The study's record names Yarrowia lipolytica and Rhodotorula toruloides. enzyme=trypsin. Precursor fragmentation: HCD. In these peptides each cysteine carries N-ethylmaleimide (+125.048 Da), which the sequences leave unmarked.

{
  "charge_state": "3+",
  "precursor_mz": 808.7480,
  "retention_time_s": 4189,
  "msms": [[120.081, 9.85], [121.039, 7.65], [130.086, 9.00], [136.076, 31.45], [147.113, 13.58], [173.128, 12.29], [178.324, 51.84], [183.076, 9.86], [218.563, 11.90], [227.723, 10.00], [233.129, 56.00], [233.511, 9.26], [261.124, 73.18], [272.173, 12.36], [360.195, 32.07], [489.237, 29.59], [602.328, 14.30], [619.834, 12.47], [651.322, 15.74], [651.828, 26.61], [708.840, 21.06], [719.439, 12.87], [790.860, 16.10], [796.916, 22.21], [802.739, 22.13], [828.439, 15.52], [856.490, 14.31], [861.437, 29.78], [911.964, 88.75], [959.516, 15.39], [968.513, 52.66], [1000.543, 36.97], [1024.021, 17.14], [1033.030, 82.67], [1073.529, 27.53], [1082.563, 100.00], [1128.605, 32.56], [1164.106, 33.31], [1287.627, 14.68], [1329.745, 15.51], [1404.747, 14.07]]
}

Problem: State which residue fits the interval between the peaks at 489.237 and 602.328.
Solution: They sit 113.091 apart, and that matches leucine or isoleucine (L/I) (residue mass 113.084).

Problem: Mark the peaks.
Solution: y1 +K (147.11) | y7 (719.44) | y8 +H (856.49) | y10 +GS (1000.54) | y11 +Q (1128.61) | y13 +YI (1404.75) | y15^2+ +TS (796.92) | y16^2+ +E (861.44) | y17^2+ +T (911.96) | y18^2+ +L (968.51) | y19^2+ +E (1033.03) | y20^2+ +V (1082.56) | y21^2+ +Y (1164.11) | b2 +PY (261.12) | b3 +V (360.20) | b4 +E (489.24) | b5 +L (602.33) | y1-NH3 (130.09) | y18-H2O^2+ (959.52) | y19-H2O^2+ (1024.02) | a2 (233.13) | p-H2O^3+ (802.74) | imm. Y (136.08)

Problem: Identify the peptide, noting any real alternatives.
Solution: PYVELTETSYIQGSHGLTSTIK, very high

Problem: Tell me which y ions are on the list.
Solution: y1, y7, y8, y10, y11, y13, y15, y16, y17, y18, y19, y20 and y21.

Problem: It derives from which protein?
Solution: RHTO0S17e00672g1_1 (RHTO0S_17e00672g, A0A061BED1, Rhodotorula toruloides), residues 199 to 220 (shared; other genes: 2).

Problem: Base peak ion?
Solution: m/z 1082.563 is identified as y20^2+, representing the last 20 residues (VELTETSYIQGSHGLTSTIK), charge 2+.

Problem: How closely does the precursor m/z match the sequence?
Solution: Referenced to the computed m/z of 808.7479, the error is +0.1 ppm.